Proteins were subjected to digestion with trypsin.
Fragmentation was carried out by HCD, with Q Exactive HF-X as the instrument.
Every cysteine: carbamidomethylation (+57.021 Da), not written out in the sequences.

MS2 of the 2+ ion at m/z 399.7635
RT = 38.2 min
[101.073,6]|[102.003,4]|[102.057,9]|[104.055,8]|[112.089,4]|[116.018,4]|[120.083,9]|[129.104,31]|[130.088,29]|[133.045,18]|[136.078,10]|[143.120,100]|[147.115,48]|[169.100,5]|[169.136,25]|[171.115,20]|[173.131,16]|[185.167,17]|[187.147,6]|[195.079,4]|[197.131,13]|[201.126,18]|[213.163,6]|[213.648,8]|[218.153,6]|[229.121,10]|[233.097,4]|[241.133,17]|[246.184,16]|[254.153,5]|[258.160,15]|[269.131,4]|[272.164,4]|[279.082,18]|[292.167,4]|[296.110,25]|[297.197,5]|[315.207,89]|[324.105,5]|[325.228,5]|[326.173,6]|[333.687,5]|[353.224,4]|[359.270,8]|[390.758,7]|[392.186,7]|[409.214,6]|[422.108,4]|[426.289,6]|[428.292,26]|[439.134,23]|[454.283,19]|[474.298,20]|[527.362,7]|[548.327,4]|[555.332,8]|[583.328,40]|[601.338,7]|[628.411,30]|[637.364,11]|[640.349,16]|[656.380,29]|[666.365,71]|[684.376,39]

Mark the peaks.
147.12,y1 +K
218.15,y2 +A
315.21,y3 +P
428.29,y4 +I
527.36,y5 +V
628.41,y6 +T
171.12,b2 +GI
272.16,b3 +T
129.10,y1-18
130.09,y1-17
201.13,y2-17
297.20,y3-18
254.15,b3-18
353.22,b4-18
143.12,a2
390.76,prec-18^2+

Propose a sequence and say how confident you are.
GITVIPAK (99%)

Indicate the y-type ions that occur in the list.
y1, y2, y3, y4, y5 and y6.